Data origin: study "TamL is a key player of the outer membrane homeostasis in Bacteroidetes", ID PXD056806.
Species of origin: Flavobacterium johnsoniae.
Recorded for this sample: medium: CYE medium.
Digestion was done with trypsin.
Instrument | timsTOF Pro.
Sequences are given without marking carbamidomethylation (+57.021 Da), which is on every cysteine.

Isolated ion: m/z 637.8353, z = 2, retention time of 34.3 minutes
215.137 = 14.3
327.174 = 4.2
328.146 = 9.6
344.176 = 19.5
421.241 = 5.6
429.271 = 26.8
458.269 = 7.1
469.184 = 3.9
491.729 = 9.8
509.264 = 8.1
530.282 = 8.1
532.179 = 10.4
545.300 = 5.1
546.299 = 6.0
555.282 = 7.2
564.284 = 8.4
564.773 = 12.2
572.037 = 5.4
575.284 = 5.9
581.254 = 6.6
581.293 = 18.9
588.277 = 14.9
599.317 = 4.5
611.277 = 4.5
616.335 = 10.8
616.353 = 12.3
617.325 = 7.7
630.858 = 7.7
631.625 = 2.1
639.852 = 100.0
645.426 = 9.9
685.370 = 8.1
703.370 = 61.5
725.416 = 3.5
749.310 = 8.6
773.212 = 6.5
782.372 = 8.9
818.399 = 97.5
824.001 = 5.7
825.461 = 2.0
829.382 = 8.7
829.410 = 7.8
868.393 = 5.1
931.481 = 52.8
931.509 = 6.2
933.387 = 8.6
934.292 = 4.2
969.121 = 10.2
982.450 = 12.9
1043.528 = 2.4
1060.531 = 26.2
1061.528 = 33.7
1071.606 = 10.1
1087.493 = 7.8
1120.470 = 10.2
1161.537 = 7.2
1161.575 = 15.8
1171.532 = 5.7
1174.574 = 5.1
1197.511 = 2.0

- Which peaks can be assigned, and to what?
  545.300 = y4, 616.335 = y5, 703.370 = y6, 818.399 = y7, 931.481 = y8, 1060.531 = y9, 1161.575 = y10, 581.293 = y10++, 215.137 = b2, 344.176 = b3, 599.317 = y5-NH3, 685.370 = y6-H2O, 1061.528 = y9 isotope

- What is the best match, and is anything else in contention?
  ITEIDSAQEIR
Estimated probability: 99%